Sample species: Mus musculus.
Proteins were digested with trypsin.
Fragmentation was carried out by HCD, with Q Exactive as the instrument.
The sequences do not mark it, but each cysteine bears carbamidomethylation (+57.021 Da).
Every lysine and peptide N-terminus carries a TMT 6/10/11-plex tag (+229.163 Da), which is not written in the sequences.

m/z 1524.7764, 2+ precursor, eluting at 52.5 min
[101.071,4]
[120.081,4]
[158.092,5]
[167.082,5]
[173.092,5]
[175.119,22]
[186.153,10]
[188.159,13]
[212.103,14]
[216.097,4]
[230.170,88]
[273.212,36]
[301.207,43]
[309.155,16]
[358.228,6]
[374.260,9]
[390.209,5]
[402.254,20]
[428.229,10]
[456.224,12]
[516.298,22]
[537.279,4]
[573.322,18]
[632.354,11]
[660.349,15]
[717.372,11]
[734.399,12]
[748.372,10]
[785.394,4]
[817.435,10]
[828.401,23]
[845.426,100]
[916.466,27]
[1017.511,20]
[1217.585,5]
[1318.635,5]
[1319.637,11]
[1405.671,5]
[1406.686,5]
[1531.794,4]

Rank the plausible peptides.
ATNGSGQATSTAELLVTAETAPPNFSQR (confident)

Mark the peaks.
845.426 is b7; 230.170 is whole tag; 301.207 is b1; 273.212 is a1; 916.466 is b8; 828.401 is b7-NH3; 516.298 is b3; 175.119 is y1; 402.254 is b2; 1017.511 is b9; 573.322 is b4; 309.155 is PPN internal; 660.349 is b5; 212.103 is PN internal; 456.224 is PPNF internal; 632.354 is a5; 717.372 is b6; 817.435 is a7; 748.372 is y6; 374.260 is a2; 158.092 is y1-NH3; 1406.686 is b13 iso1; 1318.635 is y12; 173.092 is AT internal; 1217.585 is y11; 390.209 is y3; 1405.671 is b13; 120.081 is F immonium; 216.097 is TN internal; 537.279 is y4; 101.071 is Q immonium